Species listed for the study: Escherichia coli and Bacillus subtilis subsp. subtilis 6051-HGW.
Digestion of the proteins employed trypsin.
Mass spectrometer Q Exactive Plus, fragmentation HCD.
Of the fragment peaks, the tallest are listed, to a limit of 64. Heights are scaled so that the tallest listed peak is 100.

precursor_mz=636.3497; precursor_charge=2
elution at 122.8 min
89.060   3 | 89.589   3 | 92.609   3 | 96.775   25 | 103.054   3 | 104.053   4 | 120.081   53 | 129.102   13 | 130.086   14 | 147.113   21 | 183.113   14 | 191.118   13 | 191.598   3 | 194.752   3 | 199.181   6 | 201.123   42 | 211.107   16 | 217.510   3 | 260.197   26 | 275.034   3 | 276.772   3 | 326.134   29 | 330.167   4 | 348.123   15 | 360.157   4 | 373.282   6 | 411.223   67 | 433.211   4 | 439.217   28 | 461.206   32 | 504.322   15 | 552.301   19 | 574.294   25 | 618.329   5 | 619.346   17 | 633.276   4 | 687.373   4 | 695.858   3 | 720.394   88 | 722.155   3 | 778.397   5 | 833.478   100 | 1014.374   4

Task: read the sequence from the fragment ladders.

With a charge of 2+, the precursor at m/z 636.3497 amounts to 1270.685 Da as a neutral molecule.

The y-ion series, read from the C-terminus, with a start of 19.018 (water plus a proton):
y1 147.113: +128.095 = K
y2 260.197: +113.084 = L/I
y3 373.282: +113.085 = L/I
y4 504.322: +131.040 = M
y5 619.346: +115.024 = D
y6 720.394: +101.048 = T
y7 833.478: +113.084 = L/I
Interval from the last y ion to the full peptide (MH+): 438.21 = a gap that this step does not resolve

The b ladder begins at 1.007 (a proton) and is read from the N-terminus:
b? 211.107: +210.100 = a gap that this step does not resolve
b? 326.134: +115.027 = D
b? 439.217: +113.083 = L/I
b? 552.301: +113.084 = L/I

That gives <210.100>DLLTDMLLK; these steps do not settle the rest. Mass does not tell L from I, so L stands for either.

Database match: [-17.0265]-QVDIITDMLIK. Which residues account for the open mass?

- [-17.0265]-QV: calculated 210.100, observed 210.100
Calculated mass 1270.684 Da; observed 1270.685 Da.

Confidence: 0.99
Fragment ions:
y7 833.478
y6 720.394
a4 411.223
internal-ITDM 461.206
b3 326.134
b4 439.217
y2 260.197
y1 147.113
b5 552.301
y5 619.346
b2 211.107
internal-TDM 348.123
y4 504.322
a2 183.113
y1-17 130.086
y1-18 129.102
y3 373.282
internal-DML 360.157
imm. M 104.053
internal-ITD 330.167